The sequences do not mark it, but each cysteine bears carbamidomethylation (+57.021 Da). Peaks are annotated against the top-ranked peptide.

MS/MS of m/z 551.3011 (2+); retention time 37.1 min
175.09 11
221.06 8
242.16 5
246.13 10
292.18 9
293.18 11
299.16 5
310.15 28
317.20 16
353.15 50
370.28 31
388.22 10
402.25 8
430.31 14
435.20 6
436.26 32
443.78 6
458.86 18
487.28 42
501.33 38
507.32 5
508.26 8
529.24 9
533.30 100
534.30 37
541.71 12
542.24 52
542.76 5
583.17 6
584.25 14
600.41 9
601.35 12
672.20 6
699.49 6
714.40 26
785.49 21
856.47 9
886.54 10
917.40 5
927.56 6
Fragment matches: 175.09 y(1); 246.13 y(2); 430.31 y(4); 501.33 y(5); 600.41 y(6); 714.40 y(7); 886.54 y(9); 443.78 y(9)++; 388.22 b(5); 601.35 b(7); 856.47 b(10); 927.56 b(11); 299.16 b(4)-H2O; 370.28 b(5)-H2O; 583.17 b(7)-H2O; 584.25 b(7)-NH3; 317.20 b(4) or y(3); 785.49 y(8) or b(9); 542.24 p-H2O++
Best hit: SGATANVALAAR
Conf.: 99%
Modified residues: none
Molecular formula: C45H80N16O16
Calculated mass: 1100.5938 Da
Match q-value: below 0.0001
Source protein: Apple domain-containing protein (AB1Y20_016331, A0AB34ICG1)
Position in protein: 1793-1804
Protein's organism: Prymnesium parvum

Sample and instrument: This one is from Prymnesium parvum. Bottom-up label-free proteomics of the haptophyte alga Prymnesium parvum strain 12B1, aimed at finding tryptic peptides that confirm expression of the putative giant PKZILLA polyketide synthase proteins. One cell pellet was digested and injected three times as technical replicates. Lyophilized cells lysed in urea/SDS buffer, sonicated, reduced (DTT), alkylated (IAA), trypsin digested; nanoLC C18 (150 mm) 183-min gradient, Orbitrap Fusion positive mode, data-dependent HCD with ion-trap MS2. Sample details: strain: 12B1; material: lyophilized cell pellet; extract: tryptic peptides (urea/SDS lysate). Enzymatic digestion was performed using trypsin. The measurements used Orbitrap Fusion as the mass spectrometer and CID for fragmentation. Low-resolution MS/MS; allow 0.5 m/z on fragment masses.